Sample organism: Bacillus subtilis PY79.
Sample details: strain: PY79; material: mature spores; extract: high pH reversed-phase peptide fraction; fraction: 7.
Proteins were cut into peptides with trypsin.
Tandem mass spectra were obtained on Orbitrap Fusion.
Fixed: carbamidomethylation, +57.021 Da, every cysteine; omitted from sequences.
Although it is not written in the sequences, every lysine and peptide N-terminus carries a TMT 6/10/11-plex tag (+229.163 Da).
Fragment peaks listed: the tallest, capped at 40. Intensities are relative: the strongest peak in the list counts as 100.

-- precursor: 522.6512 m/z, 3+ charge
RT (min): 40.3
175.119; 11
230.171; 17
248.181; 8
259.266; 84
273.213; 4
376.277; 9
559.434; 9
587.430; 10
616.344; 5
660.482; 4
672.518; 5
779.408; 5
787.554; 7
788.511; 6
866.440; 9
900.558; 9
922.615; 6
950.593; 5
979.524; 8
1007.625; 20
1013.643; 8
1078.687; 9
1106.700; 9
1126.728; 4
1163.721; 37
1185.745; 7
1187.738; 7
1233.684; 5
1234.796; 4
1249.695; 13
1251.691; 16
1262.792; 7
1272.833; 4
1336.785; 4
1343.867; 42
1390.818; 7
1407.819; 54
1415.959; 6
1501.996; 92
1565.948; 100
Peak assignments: y1 +R = 175.119, y6 = 616.344, y7 +Y = 779.408, y8 +S = 866.440, y9 +I = 979.524, b1 +K = 587.430, b3 +IS = 787.554, b5 +YG = 1007.625, b6 +V = 1106.700, b7 +G = 1163.721, b8 +V = 1262.792, a1 = 559.434, a2 = 672.518, a8 = 1234.796, p = 1565.948, whole tag = 230.171
Candidate: KISYGVGVER - 99%
Theoretical neutral mass: 1564.9343 Da
Intensity explained: 39%
Bond coverage: 9 of 9
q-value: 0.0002
From protein: Large ribosomal subunit protein bL19 (rplS, O31742)
Protein's organism: Bacillus subtilis